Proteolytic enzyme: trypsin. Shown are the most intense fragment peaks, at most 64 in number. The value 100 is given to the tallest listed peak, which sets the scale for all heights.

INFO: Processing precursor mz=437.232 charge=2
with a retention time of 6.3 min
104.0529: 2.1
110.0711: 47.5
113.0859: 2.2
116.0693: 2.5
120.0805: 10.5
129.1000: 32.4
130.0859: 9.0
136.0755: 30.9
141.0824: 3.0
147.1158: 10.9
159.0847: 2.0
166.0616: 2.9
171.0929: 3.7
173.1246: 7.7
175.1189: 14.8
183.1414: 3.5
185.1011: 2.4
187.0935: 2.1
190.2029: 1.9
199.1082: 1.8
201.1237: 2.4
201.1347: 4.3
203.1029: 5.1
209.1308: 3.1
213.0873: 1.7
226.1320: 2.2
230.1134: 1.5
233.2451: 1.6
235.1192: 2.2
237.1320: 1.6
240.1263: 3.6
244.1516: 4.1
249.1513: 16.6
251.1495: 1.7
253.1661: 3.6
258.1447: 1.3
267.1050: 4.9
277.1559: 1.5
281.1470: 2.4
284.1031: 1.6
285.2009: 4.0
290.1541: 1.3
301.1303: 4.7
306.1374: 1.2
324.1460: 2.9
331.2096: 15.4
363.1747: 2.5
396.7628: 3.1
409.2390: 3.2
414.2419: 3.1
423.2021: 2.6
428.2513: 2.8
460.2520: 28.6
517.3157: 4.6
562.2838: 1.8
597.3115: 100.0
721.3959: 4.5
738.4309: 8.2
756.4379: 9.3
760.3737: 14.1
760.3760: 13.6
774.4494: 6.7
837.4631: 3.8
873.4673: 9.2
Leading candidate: LYHEGVR [probable, 95%]
PTMs: none
Elemental formula: C39H60N12O11
Calculated monoisotopic mass: 872.4505 Da
Matched intensity: 51%
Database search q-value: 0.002
Cleavage: one end was not made by the enzyme
Labelled peaks:
110.0711 imm(H)
136.0755 imm(Y)
175.1189 y(1)
277.1559 b(2)
290.1541 y(5)-H2O 2+
301.1303 internal-YH
331.2096 y(3)
423.2021 internal-HEGV
460.2520 y(4)
597.3115 y(5)
760.3737 y(6)